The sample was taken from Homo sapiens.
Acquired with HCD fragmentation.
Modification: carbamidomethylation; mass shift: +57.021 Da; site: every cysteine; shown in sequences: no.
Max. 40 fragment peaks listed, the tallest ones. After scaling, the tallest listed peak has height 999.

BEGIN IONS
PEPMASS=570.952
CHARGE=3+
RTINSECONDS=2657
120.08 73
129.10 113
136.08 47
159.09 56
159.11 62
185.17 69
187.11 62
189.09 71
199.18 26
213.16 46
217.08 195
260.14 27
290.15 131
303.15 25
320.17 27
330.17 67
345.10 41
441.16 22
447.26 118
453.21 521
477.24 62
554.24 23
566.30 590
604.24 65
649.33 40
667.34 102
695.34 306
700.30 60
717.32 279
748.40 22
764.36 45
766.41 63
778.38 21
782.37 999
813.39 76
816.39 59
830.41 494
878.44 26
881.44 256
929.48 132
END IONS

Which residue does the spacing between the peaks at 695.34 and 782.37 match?
The peaks are 87.03 apart, matching serine (S) with residue mass 87.03.

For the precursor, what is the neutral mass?
1709.834 Da; that is (m/z − 1.00728) times 3.

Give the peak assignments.
290.15 y2 +RD, 453.21 y3 +Y, 566.30 y4 +L, 695.34 y5 +E, 782.37 y6 +S, 881.44 y7 +V, 260.14 b2 +MK, 604.24 b5 +DND, 717.32 b6 +L, 830.41 b7 +L, 929.48 b8 +V, 764.36 y6-H2O, 700.30 b6-NH3, 813.39 b7-NH3, 159.11 int(VS-CO), 185.17 int(LV-CO), 187.11 int(VS), 189.09 int(SE-CO), 213.16 int(LV), 217.08 int(SE), 320.17 int(YR), 330.17 int(SEL), 345.10 int(DND), 136.08 immonium Y

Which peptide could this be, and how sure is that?
MKDNDLLVSELYRD 98%

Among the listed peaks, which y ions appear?
y2, y3, y4, y5, y6 and y7.

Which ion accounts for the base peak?
The ion y6 gives the peak at m/z 782.37; it corresponds to the last 6 residues (SELYRD), charge 1+.